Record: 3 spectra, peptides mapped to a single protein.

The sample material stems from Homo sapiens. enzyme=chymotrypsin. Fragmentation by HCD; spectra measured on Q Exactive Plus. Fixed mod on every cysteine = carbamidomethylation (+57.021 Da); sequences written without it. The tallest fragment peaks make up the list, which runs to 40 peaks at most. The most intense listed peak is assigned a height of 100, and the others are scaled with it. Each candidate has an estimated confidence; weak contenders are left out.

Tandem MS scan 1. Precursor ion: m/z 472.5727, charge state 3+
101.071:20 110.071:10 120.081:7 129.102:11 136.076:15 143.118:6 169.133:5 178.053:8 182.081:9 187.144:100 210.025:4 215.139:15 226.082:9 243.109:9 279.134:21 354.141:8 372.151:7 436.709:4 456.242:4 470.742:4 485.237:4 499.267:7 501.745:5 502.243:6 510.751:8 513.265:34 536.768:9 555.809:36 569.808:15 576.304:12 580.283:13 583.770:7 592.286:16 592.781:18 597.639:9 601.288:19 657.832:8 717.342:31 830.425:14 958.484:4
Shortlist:
- TLENQIHRGGQY - 99%
Annotated peaks:
101.071 20 imm Q
110.071 10 imm H
120.081 7 unassigned
129.102 11 unassigned
136.076 15 imm Y
143.118 6 unassigned
169.133 5 unassigned
178.053 8 unassigned
182.081 9 y1
187.144 100 a2
210.025 4 unassigned
215.139 15 b2
226.082 9 unassigned
243.109 9 int NQ
279.134 21 unassigned
354.141 8 int ENQ-H2O
372.151 7 int ENQ
436.709 4 unassigned
456.242 4 unassigned
470.742 4 unassigned
485.237 4 int LENQ
499.267 7 unassigned
501.745 5 unassigned
502.243 6 unassigned
510.751 8 unassigned
513.265 34 unassigned
536.768 9 y9^2+
555.809 36 unassigned
569.808 15 unassigned
576.304 12 unassigned
580.283 13 y5
583.770 7 unassigned
592.286 16 y10-H2O^2+
592.781 18 y10-NH3^2+
597.639 9 unassigned
601.288 19 y10^2+
657.832 8 y11^2+
717.342 31 y6
830.425 14 y7
958.484 4 y8

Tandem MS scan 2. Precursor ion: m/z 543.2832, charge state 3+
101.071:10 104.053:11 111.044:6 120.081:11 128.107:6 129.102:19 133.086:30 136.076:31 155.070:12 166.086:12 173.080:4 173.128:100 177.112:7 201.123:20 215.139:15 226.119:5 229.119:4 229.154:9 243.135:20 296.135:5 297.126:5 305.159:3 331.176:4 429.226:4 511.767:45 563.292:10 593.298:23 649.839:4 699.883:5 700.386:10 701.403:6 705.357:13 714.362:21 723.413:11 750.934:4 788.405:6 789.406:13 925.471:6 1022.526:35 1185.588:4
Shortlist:
- TVELYPSDKRTTAF - 99%
Annotated peaks:
101.071 10 unassigned
104.053 11 unassigned
111.044 6 unassigned
120.081 11 imm F
128.107 6 unassigned
129.102 19 unassigned
133.086 30 unassigned
136.076 31 imm Y
155.070 12 unassigned
166.086 12 y1
173.080 4 unassigned
173.128 100 a2
177.112 7 unassigned
201.123 20 b2
215.139 15 int EL-CO
226.119 5 unassigned
229.119 4 int VE
229.154 9 unassigned
243.135 20 int EL
296.135 5 unassigned
297.126 5 unassigned
305.159 3 unassigned
331.176 4 unassigned
429.226 4 unassigned
511.767 45 y9^2+
563.292 10 unassigned
593.298 23 y10^2+
649.839 4 y11^2+
699.883 5 unassigned
700.386 10 unassigned
701.403 6 unassigned
705.357 13 y12-H2O^2+
714.362 21 y12^2+
723.413 11 y6
750.934 4 unassigned
788.405 6 unassigned
789.406 13 unassigned
925.471 6 y8
1022.526 35 y9
1185.588 4 y10

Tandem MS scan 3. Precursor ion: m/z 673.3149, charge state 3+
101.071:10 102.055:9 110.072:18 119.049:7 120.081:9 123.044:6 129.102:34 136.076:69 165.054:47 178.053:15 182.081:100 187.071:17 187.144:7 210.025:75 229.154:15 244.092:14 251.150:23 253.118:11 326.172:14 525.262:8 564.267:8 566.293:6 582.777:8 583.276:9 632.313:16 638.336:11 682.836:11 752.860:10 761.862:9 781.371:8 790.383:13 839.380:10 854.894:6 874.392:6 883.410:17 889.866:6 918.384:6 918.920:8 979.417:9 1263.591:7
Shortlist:
- LHNKEGCPLDVTGTGEGAY - 99%
Annotated peaks:
101.071 10 unassigned
102.055 9 imm E
110.072 18 imm H
119.049 7 unassigned
120.081 9 unassigned
123.044 6 unassigned
129.102 34 unassigned
136.076 69 imm Y
165.054 47 unassigned
178.053 15 unassigned
182.081 100 y1
187.071 17 int EG
187.144 7 unassigned
210.025 75 unassigned
229.154 15 unassigned
244.092 14 int GEG
251.150 23 b2
253.118 11 y2
326.172 14 int PLD
525.262 8 b9^2+
564.267 8 unassigned
566.293 6 unassigned
582.777 8 b10^2+
583.276 9 b10^2+ isotope
632.313 16 b11^2+
638.336 11 unassigned
682.836 11 b12^2+
752.860 10 b14-H2O^2+
761.862 9 b14^2+
781.371 8 b15-H2O^2+
790.383 13 b15^2+
839.380 10 b7
854.894 6 b16^2+
874.392 6 b17-H2O^2+
883.410 17 b17^2+
889.866 6 unassigned
918.384 6 unassigned
918.920 8 b18^2+
979.417 9 unassigned
1263.591 7 b11

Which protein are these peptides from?
Synaptic vesicle glycoprotein 2A (SV2A, Q7L0J3).

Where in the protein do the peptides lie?
TLENQIHRGGQY (500-511), LHNKEGCPLDVTGTGEGAY (577-595), TVELYPSDKRTTAF (673-686).

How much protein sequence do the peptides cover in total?
Out of 742 residues, 45; that is 6%.